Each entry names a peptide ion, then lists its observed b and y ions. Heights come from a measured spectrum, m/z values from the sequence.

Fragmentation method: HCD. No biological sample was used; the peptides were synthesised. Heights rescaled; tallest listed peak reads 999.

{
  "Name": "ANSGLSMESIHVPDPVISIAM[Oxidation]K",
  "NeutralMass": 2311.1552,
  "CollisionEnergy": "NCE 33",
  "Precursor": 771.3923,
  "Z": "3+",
  "data": {"147.113": [602, "y1"],"186.087": [698, "b2"],"273.119": [176, "b3"],"294.148": [160, "y2"],"330.141": [90, "b4"],"365.185": [253, "y3"],"565.301": [254, "y5"],"678.385": [197, "y6"],"874.507": [479, "y8"],"935.476": [111, "y17^2"],"1083.532": [999, "b21^2"],"1086.586": [902, "y10"],"1127.515": [133, "b11"],"1185.655": [154, "y11"],"1322.714": [278, "y12"]}
}

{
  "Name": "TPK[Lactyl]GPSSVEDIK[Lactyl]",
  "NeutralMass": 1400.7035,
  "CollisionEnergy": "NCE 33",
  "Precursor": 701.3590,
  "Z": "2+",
  "data": {"199.108": [117, "b2"],"399.224": [304, "b3"],"456.245": [158, "b4"],"473.740": [44, "y8^2"],"576.288": [160, "y4"],"602.309": [139, "y10^2"],"640.330": [20, "b6"],"650.835": [803, "y11^2"],"675.356": [40, "y5"],"727.362": [26, "b7"],"762.388": [80, "y6"],"826.430": [90, "b8"],"849.420": [83, "y7"],"946.473": [454, "y8"],"1003.494": [999, "y9"],"1070.500": [23, "b10"],"1203.610": [379, "y10"],"1300.663": [22, "y11"]}
}

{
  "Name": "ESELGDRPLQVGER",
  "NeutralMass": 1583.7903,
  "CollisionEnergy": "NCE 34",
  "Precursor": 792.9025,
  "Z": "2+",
  "data": {"175.119": [999, "y1"],"217.082": [50, "b2"],"304.162": [44, "y2"],"346.124": [165, "b3"],"361.183": [68, "y3"],"460.251": [60, "y4"],"477.778": [918, "y8^2"],"535.291": [34, "y9^2"],"588.310": [60, "y5"],"620.344": [348, "y11^2"],"701.394": [27, "y6"],"728.381": [575, "y13^2"],"787.358": [115, "b7"],"798.447": [470, "y7"],"997.495": [43, "b9"],"1125.553": [67, "b10"],"1224.622": [42, "b11"],"1410.686": [186, "b13"]}
}

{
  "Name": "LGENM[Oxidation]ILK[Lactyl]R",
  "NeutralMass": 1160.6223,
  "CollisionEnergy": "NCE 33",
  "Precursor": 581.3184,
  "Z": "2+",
  "data": {"171.113": [567, "b2"],"175.119": [467, "y1"],"300.155": [85, "b3"],"374.723": [54, "y5^2"],"375.235": [525, "y2"],"414.198": [63, "b4"],"431.744": [80, "y6^2"],"488.319": [999, "y3"],"524.776": [23, "y8^2"],"561.234": [61, "b5"],"601.403": [778, "y4"],"674.318": [37, "b6"],"748.439": [251, "y5"],"862.482": [392, "y6"],"991.524": [111, "y7"],"1048.546": [460, "y8"]}
}

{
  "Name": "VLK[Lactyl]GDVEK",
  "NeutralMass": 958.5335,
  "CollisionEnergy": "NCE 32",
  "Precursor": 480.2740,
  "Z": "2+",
  "data": {"147.113": [334, "y1"],"213.160": [185, "b2"],"276.155": [87, "y2"],"293.166": [8, "b5^2"],"374.198": [103, "y6^2"],"375.224": [96, "y3"],"413.276": [100, "b3"],"430.740": [196, "y7^2"],"490.251": [52, "y4"],"547.272": [504, "y5"],"585.324": [25, "b5"],"684.393": [6, "b6"],"747.388": [999, "y6"],"860.472": [366, "y7"]}
}

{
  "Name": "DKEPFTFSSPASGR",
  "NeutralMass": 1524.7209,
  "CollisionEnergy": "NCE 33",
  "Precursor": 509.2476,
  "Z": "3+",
  "data": {"175.119": [545, "y1"],"187.090": [74, "b3^2"],"232.140": [52, "y2"],"244.135": [394, "y5^2"],"287.651": [45, "y6^2"],"319.172": [128, "y3"],"359.674": [38, "b6^2"],"373.172": [95, "b3"],"390.210": [258, "y4"],"470.225": [77, "b4"],"476.724": [65, "b8^2"],"487.262": [999, "y5"],"574.294": [279, "y6"],"617.293": [93, "b5"],"661.326": [476, "y7"],"718.341": [200, "b6"],"808.395": [156, "y8"],"909.442": [43, "y9"]}
}

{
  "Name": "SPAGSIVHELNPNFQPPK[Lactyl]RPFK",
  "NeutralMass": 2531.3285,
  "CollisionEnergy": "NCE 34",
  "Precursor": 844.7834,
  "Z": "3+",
  "data": {"147.113": [28, "y1"],"185.092": [105, "b2"],"256.129": [47, "b3"],"313.151": [36, "b4"],"391.234": [26, "y3"],"400.183": [36, "b5"],"422.756": [42, "y6^2"],"439.722": [27, "b9^2"],"471.282": [225, "y7^2"],"496.264": [18, "b10^2"],"513.267": [20, "b6"],"547.335": [23, "y4"],"553.285": [74, "b11^2"],"601.812": [17, "b12^2"],"612.335": [22, "b7"],"658.833": [53, "b13^2"],"714.393": [27, "y11^2"],"732.367": [17, "b14^2"],"747.451": [22, "y5"],"749.394": [28, "b8"],"844.504": [999, "y6"],"844.923": [18, "b16^2"],"878.437": [64, "b9"],"941.557": [890, "y7"],"961.008": [27, "y15^2"],"991.521": [77, "b10"],"993.508": [15, "b18^2"],"1010.542": [27, "y16^2"],"1069.615": [103, "y8"],"1105.564": [281, "b11"],"1139.111": [19, "y19^2"],"1174.629": [23, "y20^2"],"1216.684": [72, "y9"],"1316.659": [35, "b13"],"1330.727": [28, "y10"],"1427.779": [81, "y11"],"1463.728": [18, "b14"],"1541.822": [25, "y12"],"1591.786": [21, "b15"],"1654.906": [17, "y13"]}
}

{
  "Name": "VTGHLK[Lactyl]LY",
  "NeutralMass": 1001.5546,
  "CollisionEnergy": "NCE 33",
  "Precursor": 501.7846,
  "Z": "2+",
  "data": {"182.081": [962, "y1"],"201.123": [376, "b2"],"258.145": [363, "b3"],"295.165": [131, "y2"],"354.706": [171, "b6^2"],"395.204": [225, "b4"],"508.288": [788, "b5"],"708.404": [999, "b6"],"821.488": [209, "b7"],"903.493": [127, "y7"]}
}

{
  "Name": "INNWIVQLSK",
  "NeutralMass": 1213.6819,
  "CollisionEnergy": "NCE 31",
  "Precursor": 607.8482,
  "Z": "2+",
  "data": {"147.113": [642, "y1"],"228.134": [999, "b2"],"234.145": [201, "y2"],"342.177": [461, "b3"],"347.229": [127, "y3"],"475.287": [646, "y4"],"528.257": [719, "b4"],"574.356": [920, "y5"],"641.341": [196, "b5"],"687.440": [951, "y6"],"873.519": [377, "y7"],"987.562": [547, "y8"],"1068.584": [38, "b9"],"1101.605": [293, "y9"]}
}

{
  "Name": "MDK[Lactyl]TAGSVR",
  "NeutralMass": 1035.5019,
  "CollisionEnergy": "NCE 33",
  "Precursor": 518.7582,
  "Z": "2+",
  "data": {"175.119": [231, "y1"],"247.075": [100, "b2"],"274.187": [26, "y2"],"361.219": [48, "y3"],"395.725": [73, "y7^2"],"418.241": [300, "y4"],"447.191": [225, "b3"],"453.238": [23, "y8^2"],"489.278": [619, "y5"],"548.238": [27, "b4"],"590.326": [999, "y6"],"619.276": [37, "b5"],"790.442": [404, "y7"],"905.469": [475, "y8"]}
}

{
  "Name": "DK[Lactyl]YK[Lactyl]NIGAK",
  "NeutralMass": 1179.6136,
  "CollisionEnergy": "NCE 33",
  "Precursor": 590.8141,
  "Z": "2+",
  "data": {"147.113": [119, "y1"],"218.150": [80, "y2"],"275.171": [305, "y3"],"316.150": [421, "b2"],"388.255": [167, "y4"],"433.243": [52, "y7^2"],"479.214": [108, "b3"],"502.298": [309, "y5"],"533.301": [51, "y8^2"],"679.330": [28, "b4"],"702.414": [490, "y6"],"793.373": [15, "b5"],"865.478": [999, "y7"],"906.457": [13, "b6"],"963.478": [4, "b7"],"1065.594": [6, "y8"]}
}

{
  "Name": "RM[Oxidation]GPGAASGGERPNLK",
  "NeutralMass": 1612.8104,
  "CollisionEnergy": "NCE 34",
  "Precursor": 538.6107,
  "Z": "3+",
  "data": {"147.113": [721, "y1"],"260.197": [139, "y2"],"293.642": [287, "b6^2"],"314.200": [140, "y5^2"],"329.160": [114, "b7^2"],"361.165": [118, "b3"],"372.677": [82, "b8^2"],"407.233": [119, "y7^2"],"435.743": [194, "y8^2"],"471.293": [191, "y4"],"479.259": [558, "y9^2"],"514.778": [233, "y10^2"],"515.240": [471, "b5"],"572.270": [144, "b12^2"],"586.277": [999, "b6"],"627.394": [93, "y5"],"655.844": [135, "y14^2"],"657.314": [471, "b7"],"677.818": [646, "b14^2"],"734.360": [223, "b15^2"],"744.346": [96, "b8"],"756.436": [82, "y6"],"813.458": [301, "y7"],"870.479": [784, "y8"],"957.511": [875, "y9"],"1028.548": [217, "y10"]}
}

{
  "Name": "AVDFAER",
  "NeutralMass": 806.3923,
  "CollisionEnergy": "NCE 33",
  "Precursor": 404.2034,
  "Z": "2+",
  "data": {"171.113": [217, "b2"],"175.119": [570, "y1"],"286.140": [45, "b3"],"304.162": [43, "y2"],"375.199": [143, "y3"],"522.267": [640, "y4"],"637.294": [999, "y5"],"736.362": [58, "y6"]}
}